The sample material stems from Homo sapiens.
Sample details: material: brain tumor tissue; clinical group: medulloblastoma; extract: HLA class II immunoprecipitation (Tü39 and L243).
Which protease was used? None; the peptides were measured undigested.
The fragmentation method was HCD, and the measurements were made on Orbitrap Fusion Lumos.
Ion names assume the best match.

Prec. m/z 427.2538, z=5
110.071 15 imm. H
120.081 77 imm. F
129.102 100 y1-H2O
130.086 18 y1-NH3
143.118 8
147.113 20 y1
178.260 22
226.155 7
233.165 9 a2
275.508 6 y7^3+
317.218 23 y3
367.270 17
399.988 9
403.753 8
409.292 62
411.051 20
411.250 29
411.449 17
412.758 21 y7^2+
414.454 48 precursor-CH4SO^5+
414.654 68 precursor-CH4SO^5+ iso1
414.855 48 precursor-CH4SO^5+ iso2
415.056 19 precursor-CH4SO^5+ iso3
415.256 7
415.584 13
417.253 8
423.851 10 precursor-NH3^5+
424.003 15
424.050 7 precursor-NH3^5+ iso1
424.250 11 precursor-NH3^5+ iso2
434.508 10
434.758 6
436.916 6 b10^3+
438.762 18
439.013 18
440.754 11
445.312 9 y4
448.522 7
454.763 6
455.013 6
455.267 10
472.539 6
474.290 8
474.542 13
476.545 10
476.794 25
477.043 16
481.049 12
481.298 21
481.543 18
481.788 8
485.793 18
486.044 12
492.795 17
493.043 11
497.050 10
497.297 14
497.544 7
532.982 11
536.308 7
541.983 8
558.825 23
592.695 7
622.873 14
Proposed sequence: FLRNM[Oxidation]RFAKKHNKKGLK (prob. 0.90)
Mods: oxidation on M5
Precursor mass error: +0.6 ppm
Backbone bonds with an ion: 4 of 16
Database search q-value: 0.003
Protein match: Large ribosomal subunit protein eL29 (RPL29, P47914)
Position in protein: 39-55
Measured neutral mass: 2131.233 Da
Order not shown by the fragments: F1-K10, H11-K13, G15-L16